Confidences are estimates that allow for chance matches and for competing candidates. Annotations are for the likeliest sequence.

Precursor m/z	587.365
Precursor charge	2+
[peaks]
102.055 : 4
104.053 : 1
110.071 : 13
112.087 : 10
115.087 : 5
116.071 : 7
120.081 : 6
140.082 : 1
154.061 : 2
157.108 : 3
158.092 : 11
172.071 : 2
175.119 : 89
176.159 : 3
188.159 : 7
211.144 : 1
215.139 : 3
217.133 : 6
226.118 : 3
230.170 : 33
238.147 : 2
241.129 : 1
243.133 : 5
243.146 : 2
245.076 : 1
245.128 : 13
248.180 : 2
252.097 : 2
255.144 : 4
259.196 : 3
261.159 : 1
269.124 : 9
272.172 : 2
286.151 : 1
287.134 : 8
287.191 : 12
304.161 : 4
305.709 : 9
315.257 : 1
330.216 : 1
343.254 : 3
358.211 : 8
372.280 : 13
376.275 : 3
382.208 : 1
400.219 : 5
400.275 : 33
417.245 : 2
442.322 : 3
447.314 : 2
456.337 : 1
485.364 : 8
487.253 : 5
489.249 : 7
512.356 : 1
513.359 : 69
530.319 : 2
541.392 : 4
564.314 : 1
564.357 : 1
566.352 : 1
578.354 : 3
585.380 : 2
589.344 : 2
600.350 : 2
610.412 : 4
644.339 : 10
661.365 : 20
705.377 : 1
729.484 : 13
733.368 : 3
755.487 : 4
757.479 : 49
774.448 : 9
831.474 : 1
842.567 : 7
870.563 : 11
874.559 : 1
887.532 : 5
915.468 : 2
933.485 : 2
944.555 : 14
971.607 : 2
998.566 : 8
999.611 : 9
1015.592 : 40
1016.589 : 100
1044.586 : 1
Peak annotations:
102.055  imm(E)
112.087  imm(R-NH3)
120.081  imm(F)
157.108  y1-H2O+
158.092  y1-NH3+
175.119  y1+
211.144  int LP
215.139  int IE-CO
217.133  int PF-CO
230.170  whole tag
243.133  int IE
245.128  int PF
259.196  a1+
261.159  int FI
286.151  y2-H2O+
287.134  y2-NH3+
287.191  b1+
304.161  y2+
358.211  int LPF
372.280  a2+
400.219  y3-NH3+
400.275  b2+
417.245  y3+
485.364  a3+
487.253  int PFIE
513.359  b3+
564.314  y4+
578.354  precursor-H2O++
610.412  b4+
644.339  y5-NH3+
661.365  y5+
729.484  a5+
757.479  b5+
774.448  y6+
842.567  a6+
870.563  b6+
887.532  y7+
971.607  a7+
999.611  b7+
Best candidate: [+229.1629]-GLLPFIER [very high]
Mods: a TMT 6/10/11-plex tag on the N-terminus
Calculated mass: 1172.7120 Da
Protein: TPPC8 first Ig-like domain-containing protein (NEMVEDRAFT_v1g90859, A7RRE9)
Position in protein: 361-368
Precursor neutral mass: 1172.715 Da

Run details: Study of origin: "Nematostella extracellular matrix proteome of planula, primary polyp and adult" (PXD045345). Origin (species): Nematostella vectensis. Sample details: material: decellularized mesoglea (extracellular matrix). Protein cleavage by trypsin. Run on Q Exactive.